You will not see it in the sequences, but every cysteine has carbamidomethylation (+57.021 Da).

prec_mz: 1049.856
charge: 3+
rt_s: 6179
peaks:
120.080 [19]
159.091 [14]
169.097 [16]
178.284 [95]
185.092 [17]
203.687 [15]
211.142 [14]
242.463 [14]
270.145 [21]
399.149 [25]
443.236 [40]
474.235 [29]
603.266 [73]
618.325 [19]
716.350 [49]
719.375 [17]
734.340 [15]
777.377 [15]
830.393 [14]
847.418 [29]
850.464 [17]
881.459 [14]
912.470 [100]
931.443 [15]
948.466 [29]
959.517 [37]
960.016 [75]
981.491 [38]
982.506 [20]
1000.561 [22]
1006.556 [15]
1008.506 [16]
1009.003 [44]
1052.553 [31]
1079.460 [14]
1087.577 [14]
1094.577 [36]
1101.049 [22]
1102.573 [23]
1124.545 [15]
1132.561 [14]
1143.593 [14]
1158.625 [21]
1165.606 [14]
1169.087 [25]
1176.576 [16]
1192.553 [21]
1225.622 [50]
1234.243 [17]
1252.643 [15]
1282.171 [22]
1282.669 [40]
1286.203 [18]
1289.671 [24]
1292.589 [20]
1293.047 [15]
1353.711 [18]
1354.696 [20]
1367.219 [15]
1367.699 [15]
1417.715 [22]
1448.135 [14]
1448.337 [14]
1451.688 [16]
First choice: LLDEYNVTPSPPGTVLTSALS[Phospho]PVICGPNR, 90%
Explained intensity: 40%
Bonds covered: 9 of 28
From protein: Neurogenic locus notch homolog protein 2 (NOTCH2, Q04721)
Precursor neutral mass: 3146.546 Da
Order taken from the database: L1-V7, P9-S10, P11-A19, P22-V23, G26-R29
Fragment ions: y8 = 912.470; y19-H3PO4++ isotope = 960.016; y5 = 603.266; y6 = 716.350; y4 = 443.236; y9-H3PO4 = 981.491; y19-H3PO4++ = 959.517; y10-H3PO4 = 1094.577; b8 = 948.466; b7 = 847.418; y10 = 1192.553; y26-H3PO4++ = 1354.696; y19++ = 1008.506; b8-NH3 = 931.443; y12-H3PO4 = 1252.643; y11-H3PO4 = 1165.606; b10 = 1132.561; y9 = 1079.460; b7-NH3 = 830.393

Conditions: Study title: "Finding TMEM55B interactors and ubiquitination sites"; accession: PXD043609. The specimen is from Homo sapiens. Enzyme: trypsin. Mass spectrometer: Orbitrap Fusion Lumos. Fragmentation method: HCD.